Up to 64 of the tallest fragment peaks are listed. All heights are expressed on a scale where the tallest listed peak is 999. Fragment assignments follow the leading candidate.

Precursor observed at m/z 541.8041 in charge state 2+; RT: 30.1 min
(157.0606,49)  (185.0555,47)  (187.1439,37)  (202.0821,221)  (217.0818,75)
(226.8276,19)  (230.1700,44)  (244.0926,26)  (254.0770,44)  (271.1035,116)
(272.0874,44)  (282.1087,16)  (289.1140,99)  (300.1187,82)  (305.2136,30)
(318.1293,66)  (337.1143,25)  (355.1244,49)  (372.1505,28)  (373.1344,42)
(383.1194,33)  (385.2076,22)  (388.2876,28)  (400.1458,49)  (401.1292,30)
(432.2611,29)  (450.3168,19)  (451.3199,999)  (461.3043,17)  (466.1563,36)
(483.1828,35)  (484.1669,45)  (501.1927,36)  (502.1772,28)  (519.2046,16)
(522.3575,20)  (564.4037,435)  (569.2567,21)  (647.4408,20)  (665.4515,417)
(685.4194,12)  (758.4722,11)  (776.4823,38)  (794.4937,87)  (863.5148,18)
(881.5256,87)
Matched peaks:
451.3199,y1+
564.4037,y2+
665.4515,y3+
794.4937,y4+
881.5256,y5+
202.0821,b2+
289.1140,b3+
519.2046,b5+
647.4408,y3-H2O+
776.4823,y4-H2O+
863.5148,y5-H2O+
432.2611,y5-H2O++
185.0555,b2-NH3+
271.1035,b3-H2O+
272.0874,b3-NH3+
400.1458,b4-H2O+
401.1292,b4-NH3+
501.1927,b5-H2O+
502.1772,b5-NH3+
217.0818,internal-SE
300.1187,internal-SET-H2O
318.1293,internal-SET
305.2136,whole tag
Interpretation: SNSETIK[TMTpro]
How sure: very strong, 99%
Mods: a TMTpro tag on K7
Formula: C39[13C]7H80N10[15N]2O17
Precursor mass error: -0.3 ppm
Share of listed intensity explained: 82%
Backbone bonds with an ion: 5 of 6
Precursor neutral mass: 1081.594 Da
Residues whose order the peaks leave open: S1-N2

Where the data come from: The protease here was trypsin. Run on Orbitrap Fusion Lumos.